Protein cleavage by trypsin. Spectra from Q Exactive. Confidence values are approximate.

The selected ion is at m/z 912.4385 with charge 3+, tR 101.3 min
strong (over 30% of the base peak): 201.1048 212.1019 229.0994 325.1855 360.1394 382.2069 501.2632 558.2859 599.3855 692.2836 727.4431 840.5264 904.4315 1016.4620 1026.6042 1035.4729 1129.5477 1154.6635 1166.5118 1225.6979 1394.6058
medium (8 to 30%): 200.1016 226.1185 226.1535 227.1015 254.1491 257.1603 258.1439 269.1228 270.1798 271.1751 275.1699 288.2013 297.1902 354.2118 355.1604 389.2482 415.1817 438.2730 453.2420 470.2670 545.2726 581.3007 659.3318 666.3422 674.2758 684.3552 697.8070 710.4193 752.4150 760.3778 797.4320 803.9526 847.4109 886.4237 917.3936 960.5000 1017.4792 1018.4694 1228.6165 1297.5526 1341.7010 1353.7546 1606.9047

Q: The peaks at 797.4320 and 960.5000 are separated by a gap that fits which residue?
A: Measured gap 163.0680 versus residue mass 163.0633: a match to tyrosine (Y).

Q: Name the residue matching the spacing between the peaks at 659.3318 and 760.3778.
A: Difference 101.0460, in line with threonine (T) (residue mass 101.0477).

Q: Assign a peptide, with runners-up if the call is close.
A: VGLLDADLYGPNIPMMMGSTTGPEQK
Confidence: very strong

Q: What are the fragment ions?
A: {"y9": 904.43, "y13": 1394.61, "internal GPNI": 382.21, "y5": 558.29, "y4": 501.26, "y10": 1035.47, "y11": 1166.51, "internal PMM": 360.14, "internal PNI": 325.19, "y8": 847.41, "y6": 659.33, "internal GPN": 269.12, "b3": 270.18, "y7": 760.38, "b9": 960.50, "b7": 684.36, "b12": 1228.62, "b13": 1341.70, "y2-NH3": 258.14, "b8": 797.43, "y2": 275.17, "internal PEQ": 355.16, "internal LDAD": 415.18, "y12": 1297.55, "y9-H2O": 886.42, "y2-H2O": 257.16, "y13 2+": 697.81, "b7-H2O": 666.34}
Probable second peptide in the scan: DKEGFDPGAVIPGVQAQWIQPLTIR (3+), giving y2 288.20, y3 389.25, y5 599.39, b6 692.28, y6 727.44, y7 840.53, b9 917.39, b10 1016.46, y8 1026.60, b11 1129.55, y9 1154.66, y10 1225.70, y11 1353.75, y14 1606.90